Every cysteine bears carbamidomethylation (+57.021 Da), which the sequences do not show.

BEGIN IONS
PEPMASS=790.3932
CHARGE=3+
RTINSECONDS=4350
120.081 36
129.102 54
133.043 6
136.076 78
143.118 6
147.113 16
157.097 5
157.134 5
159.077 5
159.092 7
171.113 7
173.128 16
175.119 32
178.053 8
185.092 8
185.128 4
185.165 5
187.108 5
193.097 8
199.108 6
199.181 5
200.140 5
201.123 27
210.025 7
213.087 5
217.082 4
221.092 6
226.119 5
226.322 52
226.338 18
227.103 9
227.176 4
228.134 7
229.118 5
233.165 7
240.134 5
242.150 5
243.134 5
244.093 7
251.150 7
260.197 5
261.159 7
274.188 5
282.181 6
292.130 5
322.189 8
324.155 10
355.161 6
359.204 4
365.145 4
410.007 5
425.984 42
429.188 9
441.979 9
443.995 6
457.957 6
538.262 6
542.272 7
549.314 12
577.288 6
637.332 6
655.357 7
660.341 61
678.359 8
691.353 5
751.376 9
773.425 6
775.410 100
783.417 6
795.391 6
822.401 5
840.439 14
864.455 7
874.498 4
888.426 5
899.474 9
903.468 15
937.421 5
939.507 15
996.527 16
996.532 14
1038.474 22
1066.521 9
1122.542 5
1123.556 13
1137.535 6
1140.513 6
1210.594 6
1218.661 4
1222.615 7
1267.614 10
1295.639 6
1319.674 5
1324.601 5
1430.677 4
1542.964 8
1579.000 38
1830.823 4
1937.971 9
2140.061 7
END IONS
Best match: QYHLLQGVYGSGYQPEQVFR
Chance of being right: 95%
Modifications: none
Molecular formula: C109H157N29O31
Theoretical neutral mass: 2368.1600 Da
Error: -1.0 ppm
Matched intensity: 39%
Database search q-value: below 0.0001
Source protein: CUGBP, Elav-like family member 5 (Celf5, A0ABK0LEY3)
Protein positions: 372-391
Taxon: Rattus norvegicus
Order not shown by the fragments: Q1-Y2, G12-Y13, Q17-V18
Interpreted peaks: [(120.081, "imm. F"), (136.076, "imm. Y"), (175.119, "y1"), (292.130, "b2"), (322.189, "y2"), (355.161, "QPE internal"), (365.145, "YGSG internal"), (429.188, "b3"), (542.272, "b4"), (549.314, "y4"), (655.357, "b5"), (660.341, "y5-H2O"), (678.359, "y5"), (775.410, "y6"), (783.417, "b6"), (840.439, "b7"), (903.468, "y7"), (939.507, "b8"), (1123.556, "y9"), (1210.594, "y10"), (1267.614, "y11"), (1430.677, "y12")]

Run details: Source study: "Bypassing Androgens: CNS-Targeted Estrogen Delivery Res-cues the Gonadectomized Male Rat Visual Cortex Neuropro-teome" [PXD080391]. The sample material stems from Rattus norvegicus. Proteins were subjected to digestion with trypsin. What were the spectra measured on? Orbitrap Exploris 480.